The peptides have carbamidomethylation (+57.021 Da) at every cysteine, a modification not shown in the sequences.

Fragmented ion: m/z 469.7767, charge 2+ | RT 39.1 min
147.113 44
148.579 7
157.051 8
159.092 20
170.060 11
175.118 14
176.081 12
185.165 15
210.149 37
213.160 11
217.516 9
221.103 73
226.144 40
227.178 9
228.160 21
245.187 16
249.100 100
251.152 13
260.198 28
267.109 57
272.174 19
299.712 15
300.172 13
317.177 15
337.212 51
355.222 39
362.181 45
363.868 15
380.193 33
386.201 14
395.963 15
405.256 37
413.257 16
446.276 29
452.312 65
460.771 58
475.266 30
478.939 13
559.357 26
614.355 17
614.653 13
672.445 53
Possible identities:
* EHLLWLK - very strong
PTMs: none; Formula: C46H71N11O10; Mass error: +0.3 ppm; Bonds covered: 6 of 6; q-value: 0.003; Neutral mass: 937.539 Da; Residues the ladder does not order: none
Ions assigned:
mz,ion
147.113,y1
159.092,imm. W
249.100,b2-H2O
251.152,int HL
260.198,y2
267.109,b2
272.174,int LW-CO
300.172,int LW
362.181,b3-H2O
380.193,b3
405.256,y6 2+
413.257,int LLW
446.276,y3
460.771,parent-H2O 2+
475.266,b4-H2O
559.357,y4
672.445,y5

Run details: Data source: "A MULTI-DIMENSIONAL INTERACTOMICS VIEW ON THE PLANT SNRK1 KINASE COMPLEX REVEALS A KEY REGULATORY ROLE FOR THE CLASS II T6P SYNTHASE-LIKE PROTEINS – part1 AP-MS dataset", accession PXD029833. Sample species: Arabidopsis thaliana. Digested with trypsin.